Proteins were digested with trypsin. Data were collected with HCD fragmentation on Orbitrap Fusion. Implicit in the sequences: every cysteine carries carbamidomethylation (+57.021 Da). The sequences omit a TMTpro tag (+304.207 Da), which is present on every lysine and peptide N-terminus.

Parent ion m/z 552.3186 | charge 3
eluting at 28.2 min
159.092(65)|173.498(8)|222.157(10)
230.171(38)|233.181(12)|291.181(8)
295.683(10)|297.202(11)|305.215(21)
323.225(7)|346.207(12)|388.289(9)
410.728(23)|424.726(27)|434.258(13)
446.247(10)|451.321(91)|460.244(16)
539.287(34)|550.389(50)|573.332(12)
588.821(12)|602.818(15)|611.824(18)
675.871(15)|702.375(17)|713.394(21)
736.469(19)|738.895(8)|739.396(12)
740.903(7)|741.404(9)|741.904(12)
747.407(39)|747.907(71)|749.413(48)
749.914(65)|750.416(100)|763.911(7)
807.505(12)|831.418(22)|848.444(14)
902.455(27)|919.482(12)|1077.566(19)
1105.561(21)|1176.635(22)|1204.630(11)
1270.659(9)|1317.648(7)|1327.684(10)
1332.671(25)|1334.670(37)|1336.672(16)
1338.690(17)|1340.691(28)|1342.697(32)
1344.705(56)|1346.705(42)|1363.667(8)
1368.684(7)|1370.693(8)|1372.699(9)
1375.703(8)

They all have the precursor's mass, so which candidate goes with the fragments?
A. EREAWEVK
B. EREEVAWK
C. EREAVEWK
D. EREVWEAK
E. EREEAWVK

(E)
Matched b and y ions by option: 7 for A, 8 for B, 5 for C, 5 for D and 13 for E.

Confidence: 99%
Peak labels:
* 159.09 = Imm-W
* 295.68 = b2++
* 305.22 = tag ion
* 424.73 = b4++
* 434.26 = b1
* 451.32 = y1
* 460.24 = b5++
* 550.39 = y2
* 573.33 = b2-NH3
* 602.82 = b7++
* 702.38 = b3-NH3
* 736.47 = y3
* 807.51 = y4
* 831.42 = b4-NH3
* 848.44 = b4
* 902.46 = b5-NH3
* 919.48 = b5
* 1077.57 = a6
* 1105.56 = b6
* 1176.64 = a7
* 1204.63 = b7